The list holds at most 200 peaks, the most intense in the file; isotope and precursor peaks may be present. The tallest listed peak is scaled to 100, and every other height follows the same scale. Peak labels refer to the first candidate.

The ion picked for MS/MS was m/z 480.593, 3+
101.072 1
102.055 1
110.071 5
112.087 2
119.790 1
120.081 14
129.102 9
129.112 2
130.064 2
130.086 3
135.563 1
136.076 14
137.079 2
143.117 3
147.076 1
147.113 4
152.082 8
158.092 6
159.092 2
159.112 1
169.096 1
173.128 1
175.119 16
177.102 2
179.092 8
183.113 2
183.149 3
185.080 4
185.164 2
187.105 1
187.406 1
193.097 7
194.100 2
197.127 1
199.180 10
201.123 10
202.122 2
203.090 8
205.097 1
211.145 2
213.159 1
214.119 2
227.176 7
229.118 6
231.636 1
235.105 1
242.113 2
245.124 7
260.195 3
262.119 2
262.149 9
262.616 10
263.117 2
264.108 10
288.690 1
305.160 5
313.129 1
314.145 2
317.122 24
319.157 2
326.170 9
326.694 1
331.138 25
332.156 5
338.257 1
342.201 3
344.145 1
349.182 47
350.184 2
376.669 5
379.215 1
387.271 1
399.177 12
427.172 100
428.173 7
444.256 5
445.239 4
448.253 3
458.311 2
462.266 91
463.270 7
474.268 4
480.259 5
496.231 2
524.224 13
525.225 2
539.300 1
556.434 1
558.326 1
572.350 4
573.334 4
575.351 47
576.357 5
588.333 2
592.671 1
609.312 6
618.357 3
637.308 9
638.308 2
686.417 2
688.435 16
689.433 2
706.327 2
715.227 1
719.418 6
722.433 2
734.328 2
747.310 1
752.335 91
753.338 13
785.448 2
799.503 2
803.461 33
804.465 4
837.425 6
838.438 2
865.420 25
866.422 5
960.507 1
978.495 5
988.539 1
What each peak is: 147.113 (y1) | 575.351 (y5) | 688.435 (y6) | 803.461 (y7) | 637.308 (b5) | 319.157 (b5^2+) | 752.335 (b6) | 376.669 (b6^2+) | 865.420 (b7) | 539.300 (b9^2+) | 129.102 (y1-H2O) | 130.086 (y1-NH3) | 785.448 (y7-H2O) | 734.328 (b6-H2O) | 101.072 (a1) | 837.425 (a7) | 342.201 (int(VLE)) | 102.055 (immonium E) | 110.071 (immonium H) | 112.087 (immonium R-NH3) | 129.112 (immonium R) | 576.357 (y5 13C) | 638.308 (b5 13C) | 689.433 (y6 13C) | 753.338 (b6 13C) | 804.465 (y7 13C) | 866.422 (b7 13C)
Suggested sequence: QHSQRDLVLESK - 40% or another sequence or form - 60%

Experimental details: organism=Mus musculus. The proteins were cleaved with trypsin.